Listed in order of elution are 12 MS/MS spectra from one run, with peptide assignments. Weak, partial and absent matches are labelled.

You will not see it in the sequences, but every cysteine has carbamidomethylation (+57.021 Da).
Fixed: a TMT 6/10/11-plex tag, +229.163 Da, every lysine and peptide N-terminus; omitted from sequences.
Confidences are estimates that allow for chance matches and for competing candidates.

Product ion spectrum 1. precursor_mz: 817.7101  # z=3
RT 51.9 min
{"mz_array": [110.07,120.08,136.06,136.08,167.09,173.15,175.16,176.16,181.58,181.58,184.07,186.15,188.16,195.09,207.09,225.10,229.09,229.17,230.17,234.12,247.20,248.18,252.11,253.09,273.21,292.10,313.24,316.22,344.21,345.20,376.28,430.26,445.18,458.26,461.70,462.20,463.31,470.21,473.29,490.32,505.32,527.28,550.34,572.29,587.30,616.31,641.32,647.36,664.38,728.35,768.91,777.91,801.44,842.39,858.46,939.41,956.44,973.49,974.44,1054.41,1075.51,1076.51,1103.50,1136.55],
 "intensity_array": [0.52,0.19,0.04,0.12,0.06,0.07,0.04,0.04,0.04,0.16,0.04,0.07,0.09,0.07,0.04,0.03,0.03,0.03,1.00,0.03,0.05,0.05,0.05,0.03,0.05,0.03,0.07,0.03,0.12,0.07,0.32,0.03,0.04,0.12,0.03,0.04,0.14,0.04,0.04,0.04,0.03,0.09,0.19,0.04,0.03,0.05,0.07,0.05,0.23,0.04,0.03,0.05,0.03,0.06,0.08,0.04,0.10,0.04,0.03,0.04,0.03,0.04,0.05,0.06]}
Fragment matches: 376.28 y1 +K | 463.31 y2 +S | 550.34 y3 +S | 664.38 y4 +N | 801.44 y5 +H | 858.46 y6 +G | 973.49 y7 +D | 1136.55 y8 +Y | 344.21 b1 +N | 458.26 b2 +N | 1054.41 b7 | 647.36 y4-NH3 | 616.31 y9-H2O++ | 527.28 b3-H3PO4 | 641.32 b4-H3PO4 | 728.35 b5-H3PO4 | 842.39 b6-H3PO4 | 956.44 b7-H3PO4 | 1103.50 b8-H3PO4 | 316.22 a1 | 430.26 a2 | 167.09 internal GH-CO | 195.09 internal GH | 229.09 internal NN | 252.11 internal HN | 110.07 imm(H) | 120.08 imm(F) | 136.08 imm(Y) | 230.17 whole tag
Suggested sequence: NNS[+79.9663]NSNNFIYDGHNSSK at M+1
Confidence in the match: high
Other possibilities: NNSNS[+79.9663]NNFIYDGHNSSK at M+1, very low

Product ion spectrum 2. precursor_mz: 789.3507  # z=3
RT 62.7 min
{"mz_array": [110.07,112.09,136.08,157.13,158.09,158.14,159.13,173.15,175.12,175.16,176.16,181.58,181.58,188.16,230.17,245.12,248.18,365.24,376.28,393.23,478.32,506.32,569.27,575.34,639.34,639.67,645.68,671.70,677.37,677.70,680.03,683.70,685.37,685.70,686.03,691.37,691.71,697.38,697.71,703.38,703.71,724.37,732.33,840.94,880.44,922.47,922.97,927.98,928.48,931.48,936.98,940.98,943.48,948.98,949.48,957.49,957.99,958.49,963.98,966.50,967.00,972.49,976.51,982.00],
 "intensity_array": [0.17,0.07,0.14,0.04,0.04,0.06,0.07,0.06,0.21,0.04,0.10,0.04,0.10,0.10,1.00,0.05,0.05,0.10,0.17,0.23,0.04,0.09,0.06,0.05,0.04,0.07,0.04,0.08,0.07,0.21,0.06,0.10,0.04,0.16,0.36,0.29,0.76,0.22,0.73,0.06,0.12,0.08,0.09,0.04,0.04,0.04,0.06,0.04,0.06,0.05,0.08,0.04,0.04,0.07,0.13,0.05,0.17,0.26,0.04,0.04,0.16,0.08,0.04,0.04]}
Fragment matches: 175.12 y1 +R | 569.27 y5 | 732.33 y6 +Y | 393.23 b1 +Y | 506.32 b2 +I | 158.09 y1-NH3 | 245.12 y2-NH3 | 575.34 b3-H3PO4 | 365.24 a1 | 478.32 a2 | 112.09 imm(R-NH3) | 136.08 imm(Y) | 230.17 whole tag
Suggested sequence: YIS[+79.9663]KS[+79.9663]NS[+79.9663]RYGSYSR
Confidence in the match: moderate

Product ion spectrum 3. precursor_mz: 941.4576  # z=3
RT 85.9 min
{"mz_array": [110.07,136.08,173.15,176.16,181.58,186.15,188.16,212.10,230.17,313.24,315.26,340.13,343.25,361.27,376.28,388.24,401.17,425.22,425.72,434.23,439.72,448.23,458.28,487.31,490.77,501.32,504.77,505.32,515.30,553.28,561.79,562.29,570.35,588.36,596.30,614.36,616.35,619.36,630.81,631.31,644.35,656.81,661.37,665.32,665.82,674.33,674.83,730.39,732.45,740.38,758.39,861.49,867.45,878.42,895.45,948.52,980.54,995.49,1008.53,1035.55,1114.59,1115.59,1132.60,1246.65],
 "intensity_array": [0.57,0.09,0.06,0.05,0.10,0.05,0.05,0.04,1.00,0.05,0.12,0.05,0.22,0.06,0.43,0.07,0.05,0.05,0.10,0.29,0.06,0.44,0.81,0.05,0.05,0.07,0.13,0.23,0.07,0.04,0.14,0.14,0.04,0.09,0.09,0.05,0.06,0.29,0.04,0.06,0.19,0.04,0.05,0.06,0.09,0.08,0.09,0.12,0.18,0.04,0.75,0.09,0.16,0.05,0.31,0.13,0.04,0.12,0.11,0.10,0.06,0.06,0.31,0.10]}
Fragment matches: 376.28 y1 +K | 505.32 y2 +E | 619.36 y3 +N | 732.45 y4 +L | 861.49 y5 +E | 948.52 y6 +S | 1035.55 y7 +S | 1132.60 y8 +P | 1246.65 y9 +N | 343.25 b1 +L | 458.28 b2 +N[+0.9840] | 515.30 b3 +G | 644.35 b4 +E | 758.39 b5 +N | 895.45 b6 +H | 448.23 b6++ | 1008.53 b7 +L | 504.77 b7++ | 561.79 b8++ +N | 1114.59 y8-H2O | 740.38 b5-H2O | 878.42 b6-NH3 | 439.72 b6-NH3++ | 553.28 b8-NH3++ | 596.30 b9-H3PO4++ | 315.26 a1 | 487.31 a3 | 616.35 a4 | 730.39 a5 | 867.45 a6 | 980.54 a7 | 212.10 internal NP | 401.17 internal PSSE | 110.07 imm(H) | 230.17 whole tag | 562.29 b8++ iso1 | 1115.59 y8-H2O iso1
Suggested sequence: LN[+0.9840]GENHLNS[+79.9663]SSINPSSELNEK
Confidence in the match: high

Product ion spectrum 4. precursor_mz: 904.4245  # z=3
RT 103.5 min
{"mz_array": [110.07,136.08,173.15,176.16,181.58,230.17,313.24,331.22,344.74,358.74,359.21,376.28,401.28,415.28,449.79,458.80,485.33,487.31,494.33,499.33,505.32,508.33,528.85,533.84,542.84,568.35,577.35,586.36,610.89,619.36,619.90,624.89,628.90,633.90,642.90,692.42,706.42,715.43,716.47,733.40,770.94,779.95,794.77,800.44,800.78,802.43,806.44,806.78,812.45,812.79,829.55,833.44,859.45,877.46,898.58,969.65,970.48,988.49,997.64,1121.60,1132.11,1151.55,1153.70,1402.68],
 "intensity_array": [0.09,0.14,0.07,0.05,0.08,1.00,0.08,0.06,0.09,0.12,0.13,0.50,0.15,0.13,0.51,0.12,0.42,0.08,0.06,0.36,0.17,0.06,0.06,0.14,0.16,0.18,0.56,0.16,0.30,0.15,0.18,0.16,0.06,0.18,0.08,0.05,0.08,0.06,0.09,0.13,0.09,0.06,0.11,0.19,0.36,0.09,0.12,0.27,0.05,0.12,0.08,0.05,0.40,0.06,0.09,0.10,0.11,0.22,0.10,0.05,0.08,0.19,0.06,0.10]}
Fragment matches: 376.28 y1 +K | 505.32 y2 +E | 619.36 y3 +N | 733.40 y4 +N | 359.21 b1 +E | 716.47 b2 +K | 358.74 b2++ | 829.55 b3 +L | 415.28 b3++ | 458.80 b4++ +S | 508.33 b5++ +V | 487.31 y2-H2O | 802.43 y5-H3PO4 | 859.45 y6-H3PO4 | 988.49 y7-H3PO4 | 898.58 b4-H2O | 449.79 b4-H2O++ | 997.64 b5-H2O | 499.33 b5-H2O++ | 542.84 b6-H3PO4++ | 586.36 b7-H3PO4++ | 642.90 b8-H3PO4++ | 331.22 a1 | 136.08 imm(Y) | 230.17 whole tag
Suggested sequence: EKLSVS[+79.9663]SIY[+79.9663]EGS[+79.9663]NNEK
Confidence in the match: low
Other possibilities: EKLS[+79.9663]VSSIY[+79.9663]EGS[+79.9663]NNEK, very low; EKLSVS[+79.9663]S[+79.9663]IYEGS[+79.9663]NNEK, very low; EKLS[+79.9663]VSS[+79.9663]IYEGS[+79.9663]NNEK, very low

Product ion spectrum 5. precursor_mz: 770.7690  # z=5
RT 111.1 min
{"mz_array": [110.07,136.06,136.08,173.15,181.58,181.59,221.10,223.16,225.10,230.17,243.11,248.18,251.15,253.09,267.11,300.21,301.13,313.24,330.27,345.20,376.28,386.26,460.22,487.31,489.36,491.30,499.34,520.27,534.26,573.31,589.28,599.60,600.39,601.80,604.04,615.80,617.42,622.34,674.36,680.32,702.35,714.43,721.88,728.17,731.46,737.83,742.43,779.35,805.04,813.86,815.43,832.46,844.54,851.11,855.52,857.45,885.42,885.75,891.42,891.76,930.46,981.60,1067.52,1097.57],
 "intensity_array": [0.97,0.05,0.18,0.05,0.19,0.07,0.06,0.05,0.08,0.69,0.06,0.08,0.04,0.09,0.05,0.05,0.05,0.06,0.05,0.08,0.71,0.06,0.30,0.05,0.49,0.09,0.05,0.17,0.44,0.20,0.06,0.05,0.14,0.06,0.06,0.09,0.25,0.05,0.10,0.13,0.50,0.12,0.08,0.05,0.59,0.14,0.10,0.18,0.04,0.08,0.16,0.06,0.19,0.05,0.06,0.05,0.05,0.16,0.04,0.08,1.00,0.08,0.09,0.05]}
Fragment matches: 376.28 y1 +K | 489.36 y2 +L | 617.42 y3 +Q | 731.46 y4 +N | 844.54 y5 +L | 981.60 y6 +H | 491.30 y6++ | 855.52 y10++ | 345.20 b1 +D | 460.22 b2 +D | 573.31 b3 +L | 702.35 b4 +E | 815.43 b5 +I | 930.46 b6 +D | 1067.52 b7 +H | 534.26 b7++ | 615.80 b8++ +Y | 680.32 b9++ +E | 737.83 b10++ +D | 600.39 y3-NH3 | 714.43 y4-NH3 | 779.35 b11-H3PO4++ | 674.36 a4 | 223.16 internal HL-CO | 225.10 internal DH-CO | 243.11 internal NQ | 251.15 internal HL | 253.09 internal DH | 267.11 internal EH | 301.13 internal HY | 487.31 internal EK | 110.07 imm(H) | 136.08 imm(Y) | 230.17 whole tag
Suggested sequence: DDLEIDHYEDT[+79.9663]SS[+79.9663]ETEKLEHLNQLK at M+1
Confidence in the match: very low
Other possibilities: DDLEIDHYEDT[+79.9663]SSET[+79.9663]EKLEHLNQLK at M+1, very low; DDLEIDHYEDT[+79.9663]S[+79.9663]SETEKLEHLNQLK at M+1, very low; DDLEIDHYEDTS[+79.9663]S[+79.9663]ETEKLEHLNQLK at M+1, very low

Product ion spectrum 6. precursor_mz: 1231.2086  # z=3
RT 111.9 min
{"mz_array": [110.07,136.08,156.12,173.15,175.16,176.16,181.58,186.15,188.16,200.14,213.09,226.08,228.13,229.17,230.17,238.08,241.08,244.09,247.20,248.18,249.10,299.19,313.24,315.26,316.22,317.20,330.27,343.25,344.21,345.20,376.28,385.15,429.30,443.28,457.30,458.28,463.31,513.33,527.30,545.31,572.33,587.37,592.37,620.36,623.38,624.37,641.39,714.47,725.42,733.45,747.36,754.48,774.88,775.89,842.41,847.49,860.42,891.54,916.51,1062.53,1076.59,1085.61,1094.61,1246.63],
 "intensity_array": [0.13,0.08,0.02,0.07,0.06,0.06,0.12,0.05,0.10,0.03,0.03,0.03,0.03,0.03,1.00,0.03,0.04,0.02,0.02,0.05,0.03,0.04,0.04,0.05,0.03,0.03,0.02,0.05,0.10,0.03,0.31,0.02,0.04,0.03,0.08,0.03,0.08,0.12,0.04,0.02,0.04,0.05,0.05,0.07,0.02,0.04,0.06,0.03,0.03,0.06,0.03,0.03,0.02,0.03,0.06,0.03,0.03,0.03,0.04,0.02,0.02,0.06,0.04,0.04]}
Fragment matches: 376.28 y1 +K | 587.37 y3 +PN | 344.21 b1 +N | 443.28 b2 +V | 572.33 b3 +E | 774.88 b9++ | 316.22 a1 | 230.17 whole tag
Suggested sequence: NVEMDDKEELITNEQS[+79.9663]NNES[+79.9663]S[+79.9663]PNK
Confidence in the match: very low
Other possibilities: NVEMDDKEELIT[+79.9663]NEQSNNES[+79.9663]S[+79.9663]PNK, very low; NVEMDDKEELIT[+79.9663]NEQS[+79.9663]NNESS[+79.9663]PNK, very low

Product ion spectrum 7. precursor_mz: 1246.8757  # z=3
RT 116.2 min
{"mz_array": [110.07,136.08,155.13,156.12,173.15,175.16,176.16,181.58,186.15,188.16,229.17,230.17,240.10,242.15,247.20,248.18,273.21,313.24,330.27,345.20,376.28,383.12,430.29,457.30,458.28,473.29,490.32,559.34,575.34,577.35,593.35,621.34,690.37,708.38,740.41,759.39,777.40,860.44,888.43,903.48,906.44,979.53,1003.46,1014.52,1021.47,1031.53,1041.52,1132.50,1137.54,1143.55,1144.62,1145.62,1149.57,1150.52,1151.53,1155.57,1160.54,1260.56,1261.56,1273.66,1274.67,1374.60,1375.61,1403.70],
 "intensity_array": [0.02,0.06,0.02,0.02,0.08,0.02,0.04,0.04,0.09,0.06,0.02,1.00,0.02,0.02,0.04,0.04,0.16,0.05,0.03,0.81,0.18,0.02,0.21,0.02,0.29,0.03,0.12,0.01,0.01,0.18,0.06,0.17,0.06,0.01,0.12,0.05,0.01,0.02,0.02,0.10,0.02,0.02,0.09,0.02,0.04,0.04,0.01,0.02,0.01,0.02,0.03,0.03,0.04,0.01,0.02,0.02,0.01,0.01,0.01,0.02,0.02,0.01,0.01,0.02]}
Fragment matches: none made
Suggested sequence: no reliable match

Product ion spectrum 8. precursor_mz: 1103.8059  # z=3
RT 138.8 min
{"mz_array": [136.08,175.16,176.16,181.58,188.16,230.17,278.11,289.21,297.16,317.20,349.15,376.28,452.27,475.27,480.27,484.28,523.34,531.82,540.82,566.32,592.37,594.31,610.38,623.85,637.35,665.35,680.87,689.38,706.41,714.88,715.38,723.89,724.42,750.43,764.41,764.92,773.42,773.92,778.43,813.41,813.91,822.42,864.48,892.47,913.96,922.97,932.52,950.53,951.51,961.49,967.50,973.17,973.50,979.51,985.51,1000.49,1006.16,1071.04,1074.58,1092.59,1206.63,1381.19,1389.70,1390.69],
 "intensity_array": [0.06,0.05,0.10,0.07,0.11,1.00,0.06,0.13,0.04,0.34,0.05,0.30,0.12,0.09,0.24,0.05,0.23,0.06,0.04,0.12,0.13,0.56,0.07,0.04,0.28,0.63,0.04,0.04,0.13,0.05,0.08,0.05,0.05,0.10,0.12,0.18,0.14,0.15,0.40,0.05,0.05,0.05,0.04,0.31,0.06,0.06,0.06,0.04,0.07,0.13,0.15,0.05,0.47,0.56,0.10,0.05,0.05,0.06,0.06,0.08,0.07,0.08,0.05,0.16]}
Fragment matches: none made
Suggested sequence: none found

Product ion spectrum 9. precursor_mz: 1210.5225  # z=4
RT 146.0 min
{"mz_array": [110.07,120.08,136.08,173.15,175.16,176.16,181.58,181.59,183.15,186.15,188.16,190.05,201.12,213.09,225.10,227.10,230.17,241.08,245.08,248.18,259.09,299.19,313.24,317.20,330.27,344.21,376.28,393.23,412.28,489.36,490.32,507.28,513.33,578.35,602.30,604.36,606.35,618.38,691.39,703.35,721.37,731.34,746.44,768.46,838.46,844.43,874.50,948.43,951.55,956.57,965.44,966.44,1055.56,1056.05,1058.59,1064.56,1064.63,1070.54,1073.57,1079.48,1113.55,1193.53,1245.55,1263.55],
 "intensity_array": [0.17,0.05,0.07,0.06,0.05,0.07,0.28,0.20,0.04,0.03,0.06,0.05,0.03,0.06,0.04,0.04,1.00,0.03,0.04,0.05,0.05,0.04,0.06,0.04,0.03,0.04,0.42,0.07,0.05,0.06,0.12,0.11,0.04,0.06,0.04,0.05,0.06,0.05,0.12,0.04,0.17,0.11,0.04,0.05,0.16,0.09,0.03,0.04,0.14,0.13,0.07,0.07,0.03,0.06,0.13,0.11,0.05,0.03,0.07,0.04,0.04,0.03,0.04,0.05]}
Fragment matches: 376.28 y1 +K | 490.32 y2 +N | 604.36 y3 +N | 691.39 y4 +S | 838.46 y5 +F | 951.55 y6 +L | 1064.63 y7 +I | 393.23 b1 +Y | 507.28 b2 +N | 606.35 b3 +V | 721.37 b4 +D | 965.44 b6 +ED | 1079.48 b7 +N | 1193.53 b8 +N | 578.35 a3 | 110.07 imm(H) | 120.08 imm(F) | 136.08 imm(Y) | 230.17 whole tag | 966.44 b6 iso1
Suggested sequence: YNVDEDNNS[+79.9663]LDS[+79.9663]FS[+79.9663]S[+79.9663]DEIIKNDEESHILFSNNK
Confidence in the match: very low
Other possibilities: YNVDEDNNS[+79.9663]LDS[+79.9663]FSS[+79.9663]DEIIKNDEES[+79.9663]HILFSNNK, very low; YNVDEDNNS[+79.9663]LDS[+79.9663]FS[+79.9663]SDEIIKNDEES[+79.9663]HILFSNNK, very low; YNVDEDNNS[+79.9663]LDSFS[+79.9663]S[+79.9663]DEIIKNDEES[+79.9663]HILFSNNK, very low

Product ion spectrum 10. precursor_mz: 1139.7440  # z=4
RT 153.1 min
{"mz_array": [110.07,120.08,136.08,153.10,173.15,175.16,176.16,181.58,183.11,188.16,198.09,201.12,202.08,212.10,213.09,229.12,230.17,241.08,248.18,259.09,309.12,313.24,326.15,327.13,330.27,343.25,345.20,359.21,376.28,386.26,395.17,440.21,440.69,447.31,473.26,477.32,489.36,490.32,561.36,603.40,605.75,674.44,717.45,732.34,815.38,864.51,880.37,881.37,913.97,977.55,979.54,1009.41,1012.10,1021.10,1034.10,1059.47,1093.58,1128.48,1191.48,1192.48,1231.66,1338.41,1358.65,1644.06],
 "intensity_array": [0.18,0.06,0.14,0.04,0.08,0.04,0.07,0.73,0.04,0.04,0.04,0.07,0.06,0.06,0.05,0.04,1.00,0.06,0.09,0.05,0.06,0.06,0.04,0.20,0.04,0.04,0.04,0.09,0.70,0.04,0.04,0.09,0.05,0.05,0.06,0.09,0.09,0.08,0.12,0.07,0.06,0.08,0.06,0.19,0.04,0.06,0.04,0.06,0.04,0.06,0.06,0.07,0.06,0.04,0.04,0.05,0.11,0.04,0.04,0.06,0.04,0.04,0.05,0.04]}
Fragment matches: 376.28 y1 +K | 489.36 y2 +I | 603.40 y3 +N | 717.45 y4 +N | 864.51 y5 +F | 979.54 y6 +D | 1093.58 y7 +N | 359.21 b1 +E | 473.26 b2 +N | 732.34 b5 +SGD | 913.97 y14-NH3++ | 815.38 b6-CH4SO | 1191.48 b9-H3PO4 | 326.15 internal PNN | 110.07 imm(H) | 120.08 imm(F) | 136.08 imm(Y) | 230.17 whole tag | 1192.48 b9-H3PO4 iso1
Suggested sequence: ENSGDM[+15.9949]ENS[+79.9663]LVEYT[+79.9663]PNNS[+79.9663]VFGEVQSIHNDFNNIK
Confidence in the match: very low
Other possibilities: ENSGDM[+15.9949]ENS[+79.9663]LVEYT[+79.9663]PNNSVFGEVQS[+79.9663]IHNDFNNIK, very low; ENSGDM[+15.9949]ENS[+79.9663]LVEY[+79.9663]T[+79.9663]PNNSVFGEVQSIHNDFNNIK, very low; ENSGDM[+15.9949]ENSLVEYT[+79.9663]PNNS[+79.9663]VFGEVQS[+79.9663]IHNDFNNIK, very low

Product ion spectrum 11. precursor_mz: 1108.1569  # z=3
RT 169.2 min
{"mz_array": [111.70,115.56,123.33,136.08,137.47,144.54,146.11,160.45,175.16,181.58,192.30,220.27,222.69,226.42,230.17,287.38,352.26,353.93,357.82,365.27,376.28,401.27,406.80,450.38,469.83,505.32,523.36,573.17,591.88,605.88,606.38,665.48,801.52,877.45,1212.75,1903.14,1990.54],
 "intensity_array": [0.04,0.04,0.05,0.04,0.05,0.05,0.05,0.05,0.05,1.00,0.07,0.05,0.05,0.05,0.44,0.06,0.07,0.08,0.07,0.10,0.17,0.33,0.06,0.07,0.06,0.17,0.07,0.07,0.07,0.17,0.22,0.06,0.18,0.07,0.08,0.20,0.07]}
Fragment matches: 376.28 y1 +K | 505.32 y2 +E | 877.45 y5 +EEN | 801.52 b3 +VKD | 401.27 b3++ | 605.88 b7-H3PO4++ | 136.08 imm(Y) | 230.17 whole tag | 606.38 b7-H3PO4++ iso1
Suggested sequence: VKDILS[+79.9663]NPFTT[+79.9663]S[+79.9663]S[+79.9663]YNEENEK
Confidence in the match: very low
Other possibilities: VKDILS[+79.9663]NPFT[+79.9663]TS[+79.9663]S[+79.9663]YNEENEK, very low; VKDILS[+79.9663]NPFT[+79.9663]T[+79.9663]SS[+79.9663]YNEENEK, very low; VKDILS[+79.9663]NPFT[+79.9663]T[+79.9663]S[+79.9663]SYNEENEK, very low

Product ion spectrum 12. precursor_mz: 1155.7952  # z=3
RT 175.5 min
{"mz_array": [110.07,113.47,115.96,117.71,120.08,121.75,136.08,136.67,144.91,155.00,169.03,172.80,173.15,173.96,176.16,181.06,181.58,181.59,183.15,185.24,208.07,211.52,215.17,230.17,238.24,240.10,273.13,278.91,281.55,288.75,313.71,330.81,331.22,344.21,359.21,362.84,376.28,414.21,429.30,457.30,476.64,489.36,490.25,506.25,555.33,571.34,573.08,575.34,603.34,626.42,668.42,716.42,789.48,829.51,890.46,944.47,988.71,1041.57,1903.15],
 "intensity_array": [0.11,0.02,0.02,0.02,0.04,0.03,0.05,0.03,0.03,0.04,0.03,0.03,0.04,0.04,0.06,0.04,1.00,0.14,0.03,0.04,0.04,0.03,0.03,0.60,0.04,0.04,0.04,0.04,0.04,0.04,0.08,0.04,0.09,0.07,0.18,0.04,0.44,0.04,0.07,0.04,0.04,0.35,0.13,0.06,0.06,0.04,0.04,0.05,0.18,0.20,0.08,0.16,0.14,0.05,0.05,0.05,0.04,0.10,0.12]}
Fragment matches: 376.28 y1 +K | 489.36 y2 +L | 626.42 y3 +H | 313.71 y3++ | 789.48 y4 +Y | 359.21 b1 +E | 506.25 b2 +M[+15.9949] | 555.33 b3-CH4SO | 668.42 b4-CH4SO | 331.22 a1 | 414.21 internal IYH | 110.07 imm(H) | 136.08 imm(Y) | 230.17 whole tag
Suggested sequence: EM[+15.9949]LLLS[+79.9663]DS[+79.9663]NS[+79.9663]S[+79.9663]STCDDENIYHLK
Confidence in the match: very low
Other possibilities: EM[+15.9949]LLLS[+79.9663]DS[+79.9663]NS[+79.9663]SS[+79.9663]TCDDENIYHLK, very low; EM[+15.9949]LLLS[+79.9663]DS[+79.9663]NSS[+79.9663]S[+79.9663]TCDDENIYHLK, very low; EM[+15.9949]LLLS[+79.9663]DSNS[+79.9663]S[+79.9663]S[+79.9663]TCDDENIYHLK, very low

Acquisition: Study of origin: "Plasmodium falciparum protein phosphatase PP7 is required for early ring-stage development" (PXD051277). organism=Plasmodium falciparum 3D7. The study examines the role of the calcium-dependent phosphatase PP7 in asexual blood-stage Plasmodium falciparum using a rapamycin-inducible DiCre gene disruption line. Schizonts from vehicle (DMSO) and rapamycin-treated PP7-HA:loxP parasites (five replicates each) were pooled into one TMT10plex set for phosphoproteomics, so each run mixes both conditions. Experimental condition: strain: 3D7 DiCre PP7-HA:loxP; material: schizonts (saponin-lysed parasite pellet); medium: RPMI 1640 with Albumax II in human erythrocytes; extract: SMOAC phosphopeptide enrichment, basic reversed-phase fractionation; tmt channels: vehicle (DMSO) vs rapamycin-induced PP7 disruption, 5 each; fraction: fraction 4. Protease: trypsin. The instrument was Orbitrap Eclipse, and the fragmentation method was HCD.